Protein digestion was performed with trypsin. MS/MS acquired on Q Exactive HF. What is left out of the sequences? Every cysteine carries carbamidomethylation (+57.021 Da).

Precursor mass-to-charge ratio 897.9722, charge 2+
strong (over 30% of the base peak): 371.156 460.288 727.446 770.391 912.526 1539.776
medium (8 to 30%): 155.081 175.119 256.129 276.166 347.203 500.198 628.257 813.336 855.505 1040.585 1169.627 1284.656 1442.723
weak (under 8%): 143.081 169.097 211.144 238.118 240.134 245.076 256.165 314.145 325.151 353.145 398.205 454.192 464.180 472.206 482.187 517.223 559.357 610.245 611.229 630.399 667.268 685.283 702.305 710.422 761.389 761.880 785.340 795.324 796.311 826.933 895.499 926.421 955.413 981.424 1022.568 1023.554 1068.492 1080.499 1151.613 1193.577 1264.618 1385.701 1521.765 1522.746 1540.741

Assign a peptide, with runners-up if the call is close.
AAIPGTDEQGQPAVLATR
Match probability: 0.99

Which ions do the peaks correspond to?
| m/z | ion |
|---|---|
| 727.446 | y(7) |
| 1539.776 | y(15) |
| 770.391 | y(15)++ |
| 912.526 | y(9) |
| 371.156 | int PGTD |
| 460.288 | y(4) |
| 1040.585 | y(10) |
| 1169.627 | y(11) |
| 347.203 | y(3) |
| 1284.656 | y(12) |
| 1442.723 | y(14) |
| 628.257 | int PGTDEQ |
| 500.198 | int PGTDE |
| 175.119 | y(1) |
| 276.166 | y(2) |
| 256.129 | int PGT |
| 855.505 | y(8) |
| 155.081 | int PG |
| 1385.701 | y(13) |
| 256.165 | b(3) |
| 559.357 | y(5) |
| 761.389 | y(15)-H2O++ |
| 143.081 | b(2) |
| 1023.554 | y(10)-NH3 |
| 211.144 | int IP |
| 1521.765 | y(15)-H2O |
| 826.933 | y(16)++ |
| 630.399 | y(6) |
| 1151.613 | y(11)-H2O |
| 238.118 | int PGT-H2O |
| 1068.492 | b(11) |
| 761.880 | y(15)-NH3++ |
| 895.499 | y(9)-NH3 |
| 710.422 | y(7)-NH3 |
| 314.145 | int QGQ |
| 1022.568 | y(10)-H2O |
| 245.076 | int DE |
| 169.097 | int PA |
| 1522.746 | y(15)-NH3 |

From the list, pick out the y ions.
y1, y2, y3, y4, y5, y6, y7, y8, y9, y10, y11, y12, y13, y14, y15 and y16.

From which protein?
Dipeptidase (MLI01_10630, A0A4Y4B359, Microbacterium maritypicum), residues 91 to 108; it is shared, with other genes numbering 2.

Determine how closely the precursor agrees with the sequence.
The mass error is +1.5 ppm, as the calculated m/z is 897.9709.

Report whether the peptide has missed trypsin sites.
None.